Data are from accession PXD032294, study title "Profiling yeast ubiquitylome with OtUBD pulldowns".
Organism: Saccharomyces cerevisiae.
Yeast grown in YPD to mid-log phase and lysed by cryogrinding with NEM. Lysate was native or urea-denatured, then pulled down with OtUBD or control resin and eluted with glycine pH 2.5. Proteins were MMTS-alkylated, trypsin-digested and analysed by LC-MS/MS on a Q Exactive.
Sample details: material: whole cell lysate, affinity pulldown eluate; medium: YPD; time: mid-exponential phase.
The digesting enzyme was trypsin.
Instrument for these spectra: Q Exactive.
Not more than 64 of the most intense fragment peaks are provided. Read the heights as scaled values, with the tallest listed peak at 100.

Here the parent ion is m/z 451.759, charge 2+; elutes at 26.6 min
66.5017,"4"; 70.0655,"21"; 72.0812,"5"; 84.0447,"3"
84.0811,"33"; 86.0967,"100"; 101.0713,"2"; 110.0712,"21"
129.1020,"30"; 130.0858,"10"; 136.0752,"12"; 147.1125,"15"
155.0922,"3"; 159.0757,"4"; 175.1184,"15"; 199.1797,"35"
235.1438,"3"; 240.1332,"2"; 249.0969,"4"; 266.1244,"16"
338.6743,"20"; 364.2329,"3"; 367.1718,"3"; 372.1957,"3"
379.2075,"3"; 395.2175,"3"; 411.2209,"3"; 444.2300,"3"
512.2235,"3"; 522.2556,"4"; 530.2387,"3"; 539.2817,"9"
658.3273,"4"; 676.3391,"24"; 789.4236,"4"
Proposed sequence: IIHQTYK
How sure: very high
Other possibilities: none found
Mods: none | Chemical formula: C42H67N11O11 | Calculated monoisotopic mass: 901.5022 Da | Neutral mass: 901.503 Da
Interpreted peaks:
y1: 147.1125
y3: 411.2209
y4: 539.2817
y5: 676.3391
y5++: 338.6743
y6: 789.4236
y6++: 395.2175
b3: 364.2329
y1-H2O: 129.1020
y1-NH3: 130.0858
y4-NH3: 522.2556
y5-H2O: 658.3273
a2: 199.1797
internal HQ: 266.1244
internal HQT: 367.1718
internal IHQ: 379.2075
internal HQTY: 530.2387
Imm-Q-NH3: 84.0447
Imm-K-NH3: 84.0811
Imm-L/I: 86.0967
Imm-Q: 101.0713
Imm-H: 110.0712
Imm-Y: 136.0752